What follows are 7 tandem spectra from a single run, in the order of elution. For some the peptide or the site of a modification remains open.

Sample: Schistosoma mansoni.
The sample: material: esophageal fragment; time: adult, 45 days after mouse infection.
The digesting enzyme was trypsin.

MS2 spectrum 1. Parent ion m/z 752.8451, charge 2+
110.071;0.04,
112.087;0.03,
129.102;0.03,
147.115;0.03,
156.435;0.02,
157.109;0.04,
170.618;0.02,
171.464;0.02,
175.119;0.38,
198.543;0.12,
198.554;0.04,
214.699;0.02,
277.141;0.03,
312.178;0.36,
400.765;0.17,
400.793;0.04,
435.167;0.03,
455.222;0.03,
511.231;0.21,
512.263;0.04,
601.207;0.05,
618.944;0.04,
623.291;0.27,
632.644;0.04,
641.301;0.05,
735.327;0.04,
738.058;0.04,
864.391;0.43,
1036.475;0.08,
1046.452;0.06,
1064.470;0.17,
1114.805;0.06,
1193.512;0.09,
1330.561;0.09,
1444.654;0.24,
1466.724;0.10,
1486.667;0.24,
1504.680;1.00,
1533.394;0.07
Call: none found

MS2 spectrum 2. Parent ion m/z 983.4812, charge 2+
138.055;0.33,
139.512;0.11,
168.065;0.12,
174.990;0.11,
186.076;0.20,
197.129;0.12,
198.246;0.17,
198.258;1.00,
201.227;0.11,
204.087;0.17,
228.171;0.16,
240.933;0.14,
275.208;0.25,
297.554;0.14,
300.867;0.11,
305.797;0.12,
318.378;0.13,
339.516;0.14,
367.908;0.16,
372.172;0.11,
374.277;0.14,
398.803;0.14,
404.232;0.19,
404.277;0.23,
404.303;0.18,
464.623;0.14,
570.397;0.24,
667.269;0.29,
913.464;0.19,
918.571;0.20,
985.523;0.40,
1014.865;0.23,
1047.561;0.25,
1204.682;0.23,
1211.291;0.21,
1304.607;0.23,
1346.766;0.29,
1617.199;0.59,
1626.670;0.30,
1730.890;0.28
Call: DVADHEAKN(+0.98)GNDEPVVKK, moderate
Labelled peaks:
y_2+	275.208
y_3+	374.277
y_5+	570.397
b_6+	667.269
y_9+	985.523

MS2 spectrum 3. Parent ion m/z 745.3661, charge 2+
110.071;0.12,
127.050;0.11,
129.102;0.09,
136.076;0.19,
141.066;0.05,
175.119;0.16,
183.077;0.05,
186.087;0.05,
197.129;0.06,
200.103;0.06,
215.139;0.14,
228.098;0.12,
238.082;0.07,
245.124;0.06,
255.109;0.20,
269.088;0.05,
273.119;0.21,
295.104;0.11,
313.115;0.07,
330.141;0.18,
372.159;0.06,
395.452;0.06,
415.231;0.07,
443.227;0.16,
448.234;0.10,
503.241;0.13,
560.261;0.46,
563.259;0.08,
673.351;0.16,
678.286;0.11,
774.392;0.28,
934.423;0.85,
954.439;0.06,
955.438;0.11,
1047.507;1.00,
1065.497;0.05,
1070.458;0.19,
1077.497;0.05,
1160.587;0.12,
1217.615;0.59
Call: (+57.02)-NTGIIC(+57.02)TIGPAC(+57.02)R, moderate
Labelled peaks:
y_1+	175.119
TI-H2O internal	197.129
TI internal	215.139
a_2+	245.124
b_2-H2O+	255.109
b_2+	273.119
b_3-NH3+	313.115
b_3+	330.141
a_4+	415.231
b_4+	443.227
y_4+	503.241
y_5+	560.261
y_6+	673.351
y_7+	774.392
y_8+	934.423
y_9+	1047.507
y_10+	1160.587
y_11+	1217.615

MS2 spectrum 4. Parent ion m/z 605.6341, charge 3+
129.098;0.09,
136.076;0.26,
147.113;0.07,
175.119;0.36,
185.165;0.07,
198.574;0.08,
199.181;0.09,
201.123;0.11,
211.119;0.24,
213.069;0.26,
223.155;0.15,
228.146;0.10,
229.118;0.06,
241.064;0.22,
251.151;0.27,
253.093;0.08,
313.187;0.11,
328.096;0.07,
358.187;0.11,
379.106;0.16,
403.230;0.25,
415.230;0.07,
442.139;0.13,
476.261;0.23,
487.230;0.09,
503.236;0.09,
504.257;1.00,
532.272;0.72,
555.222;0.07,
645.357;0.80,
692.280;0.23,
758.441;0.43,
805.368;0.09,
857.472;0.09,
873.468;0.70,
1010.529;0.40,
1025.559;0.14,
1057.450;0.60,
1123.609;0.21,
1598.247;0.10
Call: C(+39.99)PSNLHLHDIIEVER, moderate
Labelled peaks:
y_1+	175.119
DI-CO internal	201.123
a_2+	213.069
LH-CO internal	223.155
DI internal	229.118
b_2+	241.064
LH internal	251.151
HD internal	253.093
b_3+	328.096
y_3+	403.230
b_4+	442.139
HLHD internal	503.236
y_4+	532.272
b_5+	555.222
y_5+	645.357
b_6+	692.280
y_6+	758.441
b_7+	805.368
y_7+	873.468
y_8+	1010.529
b_9+	1057.450
y_9+	1123.609

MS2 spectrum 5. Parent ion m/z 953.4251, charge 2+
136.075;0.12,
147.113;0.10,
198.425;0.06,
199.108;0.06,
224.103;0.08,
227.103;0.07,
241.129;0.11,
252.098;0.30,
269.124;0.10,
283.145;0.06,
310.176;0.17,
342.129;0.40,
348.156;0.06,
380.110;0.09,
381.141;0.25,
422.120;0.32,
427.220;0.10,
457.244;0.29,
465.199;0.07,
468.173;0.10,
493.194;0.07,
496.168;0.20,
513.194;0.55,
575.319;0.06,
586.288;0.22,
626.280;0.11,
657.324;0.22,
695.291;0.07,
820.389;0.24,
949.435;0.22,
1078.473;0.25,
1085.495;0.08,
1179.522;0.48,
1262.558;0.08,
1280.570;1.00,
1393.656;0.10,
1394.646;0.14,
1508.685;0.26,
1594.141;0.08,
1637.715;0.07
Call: (+57.02)-NPEDITTEEYAEFYK, very weak
Labelled peaks:
Y immonium	136.075
y_1+	147.113
PE-CO internal	199.108
PE internal	227.103
a_2+	241.129
b_2-NH3+	252.098
b_2+	269.124
y_2+	310.176
PED internal	342.129
AEF internal	348.156
b_3-NH3+	381.141
y_3+	457.244
EEYA internal	493.194
b_4-NH3+	496.168
b_4+	513.194
y_4+	586.288
b_5+	626.280
y_5+	657.324
y_6+	820.389
y_7+	949.435
y_8+	1078.473
y_9+	1179.522
y_10-H2O+	1262.558
y_10+	1280.570
y_11+	1393.656
y_12+	1508.685
y_13+	1637.715

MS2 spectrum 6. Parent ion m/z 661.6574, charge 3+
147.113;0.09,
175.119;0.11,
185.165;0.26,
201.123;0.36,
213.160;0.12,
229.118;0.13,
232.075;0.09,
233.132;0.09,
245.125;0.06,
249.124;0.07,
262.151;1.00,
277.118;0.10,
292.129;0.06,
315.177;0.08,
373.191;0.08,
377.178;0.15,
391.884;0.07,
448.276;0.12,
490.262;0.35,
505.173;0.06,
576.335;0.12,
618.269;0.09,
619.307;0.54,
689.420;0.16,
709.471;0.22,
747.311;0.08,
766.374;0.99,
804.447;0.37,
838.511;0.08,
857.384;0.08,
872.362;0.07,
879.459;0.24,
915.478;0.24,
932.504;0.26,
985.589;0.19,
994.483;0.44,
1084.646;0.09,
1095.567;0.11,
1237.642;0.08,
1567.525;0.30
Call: IVC(+57.02)ASADGTLDLFELDSR via the M+1 peak, very strong
Molecular formula: C84H136N22O31S | Theoretical neutral mass: 1980.9463 Da | Protein match: LLGL domain-containing protein (A0A5K4FD99) | Residues: 103-120
Labelled peaks:
y_1+	175.119
a_2+	185.165
LD-CO internal	201.123
b_2+	213.160
LD internal	229.118
C(+57.02)A internal	232.075
y_2-NH3+	245.125
FE-CO internal	249.124
y_2+	262.151
FE internal	277.118
b_3+	373.191
y_3+	377.178
y_4+	490.262
y_5+	619.307
y_6+	766.374
b_9-H2O+	857.384
y_7+	879.459
y_8+	994.483

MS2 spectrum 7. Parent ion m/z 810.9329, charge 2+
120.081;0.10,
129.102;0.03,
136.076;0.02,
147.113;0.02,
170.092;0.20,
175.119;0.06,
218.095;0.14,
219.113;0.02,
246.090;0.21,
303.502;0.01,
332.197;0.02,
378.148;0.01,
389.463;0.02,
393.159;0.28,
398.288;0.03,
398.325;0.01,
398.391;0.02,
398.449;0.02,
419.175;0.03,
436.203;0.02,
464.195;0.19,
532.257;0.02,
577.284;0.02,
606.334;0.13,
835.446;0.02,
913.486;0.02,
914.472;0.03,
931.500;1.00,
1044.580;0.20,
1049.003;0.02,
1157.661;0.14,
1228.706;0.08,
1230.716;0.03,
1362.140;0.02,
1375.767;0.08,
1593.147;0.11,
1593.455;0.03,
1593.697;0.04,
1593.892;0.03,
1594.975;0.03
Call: (+57.02)-GMFALLPLDNFGLR, moderate
Labelled peaks:
F immonium	120.081
y_1+	175.119
a_2+	218.095
FA internal	219.113
b_2+	246.090
FAL internal	332.197
b_3+	393.159
a_4+	436.203
b_4+	464.195
b_5+	577.284
y_5+	606.334
y_8-H2O+	913.486
y_8-NH3+	914.472
y_8+	931.500
y_9+	1044.580
y_10+	1157.661
y_11+	1228.706
y_12+	1375.767